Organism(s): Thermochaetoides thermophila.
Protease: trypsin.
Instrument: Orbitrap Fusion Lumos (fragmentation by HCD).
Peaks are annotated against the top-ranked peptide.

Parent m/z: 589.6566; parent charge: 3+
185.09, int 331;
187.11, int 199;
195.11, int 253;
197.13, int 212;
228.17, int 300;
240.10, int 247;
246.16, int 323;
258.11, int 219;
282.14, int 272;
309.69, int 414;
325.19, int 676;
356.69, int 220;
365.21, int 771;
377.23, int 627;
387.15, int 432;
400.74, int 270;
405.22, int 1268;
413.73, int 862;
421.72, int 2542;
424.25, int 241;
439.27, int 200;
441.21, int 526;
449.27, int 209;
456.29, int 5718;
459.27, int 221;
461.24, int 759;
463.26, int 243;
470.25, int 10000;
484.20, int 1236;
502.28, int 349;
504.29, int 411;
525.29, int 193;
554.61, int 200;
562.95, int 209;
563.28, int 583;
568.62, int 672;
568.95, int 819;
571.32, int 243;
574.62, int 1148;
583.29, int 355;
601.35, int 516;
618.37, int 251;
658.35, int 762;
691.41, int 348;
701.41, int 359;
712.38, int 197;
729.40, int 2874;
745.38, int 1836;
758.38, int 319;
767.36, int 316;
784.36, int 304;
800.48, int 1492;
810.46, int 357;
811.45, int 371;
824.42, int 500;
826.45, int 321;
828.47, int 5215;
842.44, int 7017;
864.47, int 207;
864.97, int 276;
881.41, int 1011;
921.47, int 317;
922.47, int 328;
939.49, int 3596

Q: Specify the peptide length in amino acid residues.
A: The peptide is 17 residues long.

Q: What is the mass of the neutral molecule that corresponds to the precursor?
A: In daltons, 1765.948, from (m/z − 1.00728) × 3.

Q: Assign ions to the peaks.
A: 246.16 y2 | 456.29 y4 | 571.32 y5 | 658.35 y6 | 745.38 y7 | 842.44 y8 | 421.72 y8²⁺ | 939.49 y9 | 470.25 y9²⁺ | 405.22 b4 | 502.28 b5 | 601.35 b6 | 729.40 b7 | 365.21 b7²⁺ | 828.47 b8 | 463.26 b9²⁺ | 439.27 y4-NH3 | 824.42 y8-H2O | 921.47 y9-H2O | 461.24 y9-H2O²⁺ | 712.38 b7-NH3 | 356.69 b7-NH3²⁺ | 810.46 b8-H2O | 811.45 b8-NH3 | 377.23 a4 | 701.41 a7 | 800.48 a8 | 185.09 int. PS | 195.11 int. PP | 197.13 int. PV | 282.14 int. PPS | 325.19 int. PVQ | 387.15 int. PSSD | 424.25 int. PVQV | 484.20 int. PPSSD | 922.47 y9-H2O M+1

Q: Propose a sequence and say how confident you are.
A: GPLHPVQVPPSSDPIAR [99%]